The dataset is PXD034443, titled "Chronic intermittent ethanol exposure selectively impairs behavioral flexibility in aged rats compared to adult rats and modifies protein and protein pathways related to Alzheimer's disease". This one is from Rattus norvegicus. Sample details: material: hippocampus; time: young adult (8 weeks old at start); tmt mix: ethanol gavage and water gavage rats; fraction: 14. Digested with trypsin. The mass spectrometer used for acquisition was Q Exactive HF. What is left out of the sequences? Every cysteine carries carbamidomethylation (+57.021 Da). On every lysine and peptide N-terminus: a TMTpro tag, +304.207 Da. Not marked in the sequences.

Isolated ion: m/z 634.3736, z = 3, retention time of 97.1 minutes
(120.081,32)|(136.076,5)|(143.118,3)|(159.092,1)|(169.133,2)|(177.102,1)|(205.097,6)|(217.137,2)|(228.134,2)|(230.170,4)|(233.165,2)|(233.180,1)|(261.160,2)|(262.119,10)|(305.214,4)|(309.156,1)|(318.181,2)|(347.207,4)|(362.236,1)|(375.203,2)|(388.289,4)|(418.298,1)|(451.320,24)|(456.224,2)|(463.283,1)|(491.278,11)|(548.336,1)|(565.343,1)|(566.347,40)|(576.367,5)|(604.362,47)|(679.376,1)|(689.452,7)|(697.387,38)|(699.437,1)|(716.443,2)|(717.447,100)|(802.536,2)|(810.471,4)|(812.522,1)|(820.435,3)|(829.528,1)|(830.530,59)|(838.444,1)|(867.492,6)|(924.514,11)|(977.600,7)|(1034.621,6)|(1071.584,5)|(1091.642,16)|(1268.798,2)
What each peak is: 451.320 (y1 +K), 566.347 (y2 +D), 697.387 (y3 +M), 810.471 (y4 +L), 867.492 (y5 +G), 924.514 (y6 +G), 1071.584 (y7 +F), 362.236 (b1 +G), 491.278 (b2 +E), 604.362 (b3 +L), 717.447 (b4 +I), 830.530 (b5 +I), 977.600 (b6 +F), 1034.621 (b7 +G), 1091.642 (b8 +G), 548.336 (y2-H2O), 679.376 (y3-H2O), 699.437 (b4-H2O), 812.522 (b5-H2O), 463.283 (a2), 576.367 (a3), 689.452 (a4), 802.536 (a5), 177.102 (int FG-CO), 205.097 (int FG), 228.134 (int GGL), 233.165 (int IF-CO), 261.160 (int IF), 262.119 (int FGG), 318.181 (int IFG), 375.203 (int IFGG), 120.081 (imm(F)), 305.214 (whole tag)
Interpretation: GELIIFGGLMDK
Confidence: very high, 99%
Could also be: none
Molecular formula: C75[13C]14H147N15[15N]4O23S
Theoretical neutral mass: 1900.0989 Da
Mass error: +0.0 ppm
Explained intensity: 92%
Bond coverage: 11 of 11
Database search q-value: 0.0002